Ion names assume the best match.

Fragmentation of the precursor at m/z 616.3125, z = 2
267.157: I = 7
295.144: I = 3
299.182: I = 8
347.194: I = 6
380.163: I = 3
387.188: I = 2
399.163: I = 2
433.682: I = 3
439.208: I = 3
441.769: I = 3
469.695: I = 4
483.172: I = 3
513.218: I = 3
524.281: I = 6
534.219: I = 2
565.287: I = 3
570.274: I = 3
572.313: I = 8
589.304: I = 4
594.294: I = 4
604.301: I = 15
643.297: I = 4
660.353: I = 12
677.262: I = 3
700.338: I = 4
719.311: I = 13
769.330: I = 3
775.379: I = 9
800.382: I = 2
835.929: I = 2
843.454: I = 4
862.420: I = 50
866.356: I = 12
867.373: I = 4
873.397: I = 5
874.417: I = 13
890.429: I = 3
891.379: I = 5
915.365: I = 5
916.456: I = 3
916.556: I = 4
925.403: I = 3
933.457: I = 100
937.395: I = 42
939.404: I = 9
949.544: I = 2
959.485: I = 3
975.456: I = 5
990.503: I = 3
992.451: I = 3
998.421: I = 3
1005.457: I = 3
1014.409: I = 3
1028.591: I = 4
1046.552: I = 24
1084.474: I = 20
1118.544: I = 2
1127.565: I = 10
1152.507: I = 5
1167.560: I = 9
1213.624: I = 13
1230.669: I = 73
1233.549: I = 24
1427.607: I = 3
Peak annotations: 347.194 = y3 +AEK | 660.353 = y6 +AEL | 775.379 = y7 +D | 862.420 = y8 +S | 933.457 = y9 +A | 1046.552 = y10 +I | 643.297 = b7 | 387.188 = IASD internal
Peptide call: NAIASDAELAEK
ID confidence: 99%
Calculated monoisotopic mass: 1230.6092 Da
Precursor mass error: +1.0 ppm
Backbone bonds with an ion: 7 of 11
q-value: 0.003
Neutral mass: 1230.610 Da
Termini: one end was not made by the enzyme
Order not fixed by the main ion series: N1-A2, E8-L9, A10-K12

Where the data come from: Derived from Phytophthora nicotianae. Sample conditions: material: zoospore flagella membrane fraction; time: zoospore stage; medium: V8 liquid medium, then 2% water agar for 7 days, zoospores released in water; extract: membrane-enriched (Mem-PER), SDS-PAGE gel band in-gel tryptic digest. Digestion was done with trypsin. What were the spectra measured on? timsTOF Pro.